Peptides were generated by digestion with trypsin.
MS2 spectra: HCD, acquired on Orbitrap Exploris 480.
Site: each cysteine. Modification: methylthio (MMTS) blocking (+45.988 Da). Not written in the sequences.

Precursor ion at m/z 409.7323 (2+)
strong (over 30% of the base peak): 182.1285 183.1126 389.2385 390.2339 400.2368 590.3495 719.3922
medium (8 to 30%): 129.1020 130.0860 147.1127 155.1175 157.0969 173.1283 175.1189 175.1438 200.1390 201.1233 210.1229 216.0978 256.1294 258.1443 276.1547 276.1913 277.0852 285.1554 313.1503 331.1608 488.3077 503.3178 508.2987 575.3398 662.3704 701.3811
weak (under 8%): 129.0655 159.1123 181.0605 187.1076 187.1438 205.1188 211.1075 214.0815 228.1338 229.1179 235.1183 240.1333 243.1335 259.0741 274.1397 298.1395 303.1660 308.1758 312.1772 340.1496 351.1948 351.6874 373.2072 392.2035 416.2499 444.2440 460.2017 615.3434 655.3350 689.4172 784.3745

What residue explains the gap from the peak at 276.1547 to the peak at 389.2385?
A difference of 113.0838 is observed; it matches leucine or isoleucine (L/I), residue mass 113.0841.

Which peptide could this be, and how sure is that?
VGSSVIEK, 99%

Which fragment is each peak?
719.39 y7
389.24 y3
157.10 b2
276.15 y2
129.10 a2
662.37 y6
331.16 b4
313.15 b4-18
701.38 y7-18
258.14 y2-18
147.11 y1
130.09 y1-17
256.13 int. SSV-18
575.34 y5
488.31 y4
274.14 int. SSV
303.17 a4
351.19 y7-18^2
351.69 y7-17^2

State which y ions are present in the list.
y1, y2, y3, y4, y5, y6 and y7.

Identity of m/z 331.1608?
Ion: b4. m/z: 331.1608. Corresponds to the first 4 residues (VGSS), charge 1+.

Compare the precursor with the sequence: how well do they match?
Expected m/z 409.7345; deviation -5.5 ppm.